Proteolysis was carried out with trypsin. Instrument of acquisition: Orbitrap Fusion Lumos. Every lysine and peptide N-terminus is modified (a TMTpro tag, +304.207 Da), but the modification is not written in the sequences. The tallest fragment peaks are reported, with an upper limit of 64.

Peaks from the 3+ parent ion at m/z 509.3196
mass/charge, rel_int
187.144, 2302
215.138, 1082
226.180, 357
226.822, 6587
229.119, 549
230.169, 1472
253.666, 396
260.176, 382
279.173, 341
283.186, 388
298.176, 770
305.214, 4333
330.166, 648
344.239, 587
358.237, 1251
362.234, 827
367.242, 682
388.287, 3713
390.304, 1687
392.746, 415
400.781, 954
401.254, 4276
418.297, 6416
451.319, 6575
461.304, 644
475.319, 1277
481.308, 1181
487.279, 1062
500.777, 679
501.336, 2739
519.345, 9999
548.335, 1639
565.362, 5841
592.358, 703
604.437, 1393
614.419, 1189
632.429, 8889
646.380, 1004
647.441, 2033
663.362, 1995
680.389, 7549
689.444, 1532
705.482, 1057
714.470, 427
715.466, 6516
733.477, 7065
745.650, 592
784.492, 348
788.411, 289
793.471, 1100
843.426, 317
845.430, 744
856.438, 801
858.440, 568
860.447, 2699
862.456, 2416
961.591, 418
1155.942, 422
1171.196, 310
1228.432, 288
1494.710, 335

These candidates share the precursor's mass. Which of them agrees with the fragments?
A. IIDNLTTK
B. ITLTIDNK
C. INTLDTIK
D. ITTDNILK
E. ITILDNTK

Answer B: ITLTIDNK.

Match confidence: almost certain
Peak labels: 187.144: int(TL-CO), 215.138: int(TL), 229.119: int(ID), 283.186: y2^2, 305.214: intact tag, 330.166: int(TID), 390.304: a1, 418.297: b1, 451.319: y1, 501.336: b2-H2O, 519.345: b2, 548.335: y2-NH3, 565.362: y2, 604.437: a3, 614.419: b3-H2O, 632.429: b3, 663.362: y3-NH3, 680.389: y3, 705.482: a4, 715.466: b4-H2O, 733.477: b4, 793.471: y4, 961.591: b6